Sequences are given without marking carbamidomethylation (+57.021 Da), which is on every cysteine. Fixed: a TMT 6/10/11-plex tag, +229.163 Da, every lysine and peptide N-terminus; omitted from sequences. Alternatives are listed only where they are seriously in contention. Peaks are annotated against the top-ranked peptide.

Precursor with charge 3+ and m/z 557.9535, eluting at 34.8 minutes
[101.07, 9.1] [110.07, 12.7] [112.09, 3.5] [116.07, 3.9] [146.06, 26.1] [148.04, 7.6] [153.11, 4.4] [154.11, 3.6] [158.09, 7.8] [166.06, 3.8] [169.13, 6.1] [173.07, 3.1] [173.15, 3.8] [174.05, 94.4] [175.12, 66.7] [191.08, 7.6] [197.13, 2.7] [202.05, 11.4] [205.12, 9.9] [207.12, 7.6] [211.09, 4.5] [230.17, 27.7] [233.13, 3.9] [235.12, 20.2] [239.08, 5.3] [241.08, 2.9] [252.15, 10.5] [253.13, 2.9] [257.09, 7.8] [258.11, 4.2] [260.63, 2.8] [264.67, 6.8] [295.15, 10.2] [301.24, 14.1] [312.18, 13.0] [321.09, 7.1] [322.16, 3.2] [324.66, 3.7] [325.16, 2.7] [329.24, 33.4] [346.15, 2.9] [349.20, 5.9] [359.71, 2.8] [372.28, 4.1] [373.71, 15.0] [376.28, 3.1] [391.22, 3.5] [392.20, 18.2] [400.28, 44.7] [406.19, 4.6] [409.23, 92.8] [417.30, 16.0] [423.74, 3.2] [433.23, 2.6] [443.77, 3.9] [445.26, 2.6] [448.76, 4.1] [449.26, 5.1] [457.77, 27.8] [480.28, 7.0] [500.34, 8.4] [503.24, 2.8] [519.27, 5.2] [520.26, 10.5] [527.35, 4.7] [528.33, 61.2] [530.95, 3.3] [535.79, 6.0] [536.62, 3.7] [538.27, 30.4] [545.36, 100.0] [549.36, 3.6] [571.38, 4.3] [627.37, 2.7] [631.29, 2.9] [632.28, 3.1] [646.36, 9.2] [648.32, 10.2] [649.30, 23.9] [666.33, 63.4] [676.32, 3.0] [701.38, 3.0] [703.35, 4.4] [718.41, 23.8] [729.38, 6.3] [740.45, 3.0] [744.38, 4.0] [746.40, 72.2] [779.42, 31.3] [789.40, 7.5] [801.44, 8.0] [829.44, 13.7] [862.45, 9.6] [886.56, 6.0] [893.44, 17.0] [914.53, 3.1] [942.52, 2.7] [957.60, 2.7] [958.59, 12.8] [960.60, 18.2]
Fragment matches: {"175.12": "y1", "312.18": "y2", "409.23": "y3", "205.12": "y3++", "538.27": "y4", "666.33": "y5", "779.42": "y6", "329.24": "b1", "400.28": "b2", "528.33": "b3", "746.40": "b4", "893.44": "b5", "158.09": "y1-NH3", "295.15": "y2-NH3", "391.22": "y3-H2O", "392.20": "y3-NH3", "520.26": "y4-H2O", "260.63": "y4-H2O++", "648.32": "y5-H2O", "649.30": "y5-NH3", "324.66": "y5-H2O++", "325.16": "y5-NH3++", "862.45": "y7-CH4SO", "729.38": "b4-NH3", "829.44": "b5-CH4SO", "301.24": "a1", "372.28": "a2", "500.34": "a3", "718.41": "a4", "536.62": "precursor-CH4SO+++", "207.12": "internal PH-CO", "235.12": "internal PH", "258.11": "internal QE", "101.07": "immonium Q", "110.07": "immonium H", "112.09": "immonium R-NH3", "230.17": "tag ion"}
Peptide call: VAQW(diox)M(ox)IQEPHR, probability 90%
Bond coverage: 10 of 10
Protein match: Adenosine kinase (Adk, Q64640)
Residues: 88-98
Taxon: Rattus norvegicus
Measured neutral mass: 1670.839 Da

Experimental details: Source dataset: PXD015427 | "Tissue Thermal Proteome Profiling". Sample origin: Rattus norvegicus. Protease: trypsin. Instrument and fragmentation method: Q Exactive, HCD.